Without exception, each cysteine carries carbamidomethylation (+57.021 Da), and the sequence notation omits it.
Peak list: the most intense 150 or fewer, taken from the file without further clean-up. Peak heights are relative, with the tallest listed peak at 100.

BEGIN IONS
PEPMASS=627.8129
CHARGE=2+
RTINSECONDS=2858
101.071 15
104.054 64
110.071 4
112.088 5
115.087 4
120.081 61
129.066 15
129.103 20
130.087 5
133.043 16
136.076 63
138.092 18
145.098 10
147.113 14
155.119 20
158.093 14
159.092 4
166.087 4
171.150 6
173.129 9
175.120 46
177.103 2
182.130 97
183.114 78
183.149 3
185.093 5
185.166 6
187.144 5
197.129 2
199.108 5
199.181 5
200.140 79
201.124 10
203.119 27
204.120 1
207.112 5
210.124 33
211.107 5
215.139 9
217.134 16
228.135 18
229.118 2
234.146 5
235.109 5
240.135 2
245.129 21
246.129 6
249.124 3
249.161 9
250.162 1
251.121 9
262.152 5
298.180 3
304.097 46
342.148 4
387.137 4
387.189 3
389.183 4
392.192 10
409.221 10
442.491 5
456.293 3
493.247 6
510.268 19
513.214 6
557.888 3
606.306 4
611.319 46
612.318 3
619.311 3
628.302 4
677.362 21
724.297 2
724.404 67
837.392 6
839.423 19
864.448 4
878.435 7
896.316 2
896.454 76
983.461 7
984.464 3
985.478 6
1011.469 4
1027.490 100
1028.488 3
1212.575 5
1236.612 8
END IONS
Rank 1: QVMGDITTFSR 0.99
Modifications: none | Formula: C53H87N15O18S | Monoisotopic mass: 1253.6074 Da | Precursor mass error: +3.0 ppm | Matched intensity: 59% | Bonds covered: 9 of 10 | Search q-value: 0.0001 | Protein: Chemotaxis protein CheW (HMPREF9195_02115, A0AA87NPI0) | Residues: 434-444 | Observed mass: 1253.611 Da
Labelled peaks: 1027.490 -> y9, 200.140 -> a2, 896.454 -> y8, 724.404 -> y6, 104.054 -> Imm-M, 120.081 -> Imm-F, 175.120 -> y1, 611.319 -> y5, 304.097 -> int(MGD), 210.124 -> b2-H2O, 245.129 -> y2-NH3, 839.423 -> y7, 510.268 -> y4, 228.135 -> b2, 101.071 -> a1, 158.093 -> y1-NH3, 409.221 -> y3, 201.124 -> int(DI-CO), 392.192 -> y3-NH3, 215.139 -> int(IT), 878.435 -> y8-H2O, 513.214 -> b5-H2O, 493.247 -> y4-NH3, 112.088 -> Imm-R-NH3, 207.112 -> int(FS-CO), 211.107 -> b2-NH3, 187.144 -> int(IT-CO), 262.152 -> y2, 235.109 -> int(FS), 342.148 -> b3-NH3, 387.189 -> int(GDIT), 612.318 -> y5 isotope, 1028.488 -> y9 isotope, 619.311 -> prec-NH3++, 249.124 -> int(TF), 197.129 -> int(IT-H2O), 229.118 -> int(DI)

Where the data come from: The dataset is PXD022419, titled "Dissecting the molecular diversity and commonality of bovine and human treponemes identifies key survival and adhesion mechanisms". Recorded for this sample: organism: Treponema sp. T19; material: cell pellet. For digestion, trypsin was used. Recorded on Q Exactive.